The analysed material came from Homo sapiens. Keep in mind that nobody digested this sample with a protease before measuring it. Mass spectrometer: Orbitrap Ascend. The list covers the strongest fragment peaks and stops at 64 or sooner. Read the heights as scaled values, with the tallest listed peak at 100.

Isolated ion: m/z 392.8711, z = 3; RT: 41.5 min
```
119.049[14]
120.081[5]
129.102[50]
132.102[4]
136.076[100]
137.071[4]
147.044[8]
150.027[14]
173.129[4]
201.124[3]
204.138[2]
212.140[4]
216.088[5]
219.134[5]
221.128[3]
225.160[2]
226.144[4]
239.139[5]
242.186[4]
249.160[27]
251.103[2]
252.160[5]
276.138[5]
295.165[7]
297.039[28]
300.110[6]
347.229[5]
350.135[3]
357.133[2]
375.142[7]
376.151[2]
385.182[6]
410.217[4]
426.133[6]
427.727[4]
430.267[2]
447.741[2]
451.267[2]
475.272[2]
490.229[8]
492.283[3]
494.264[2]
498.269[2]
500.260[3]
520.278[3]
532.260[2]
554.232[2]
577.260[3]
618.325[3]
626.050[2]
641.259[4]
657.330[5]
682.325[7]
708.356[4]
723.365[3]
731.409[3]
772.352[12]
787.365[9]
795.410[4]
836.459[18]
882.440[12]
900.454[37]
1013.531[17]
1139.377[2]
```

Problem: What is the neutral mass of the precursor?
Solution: (m/z − 1.00728) × 3 = 1175.591 Da.

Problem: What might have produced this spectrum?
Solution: YIKDYM(ox)KSI - 99%

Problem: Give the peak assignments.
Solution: 132.102 -> y1, 219.134 -> y2, 347.229 -> y3, 494.264 -> y4, 657.330 -> y5, 772.352 -> y6, 900.454 -> y7, 1013.531 -> y8, 520.278 -> b4, 201.124 -> y2-18, 430.267 -> y4-64, 708.356 -> y6-64, 882.440 -> y7-18, 498.269 -> y8-18^2+, 249.160 -> a2, 492.283 -> a4, 242.186 -> IK internal, 276.138 -> M(ox)K internal, 426.133 -> DYM(ox) internal, 554.232 -> KDYM(ox) internal, 136.076 -> imm. Y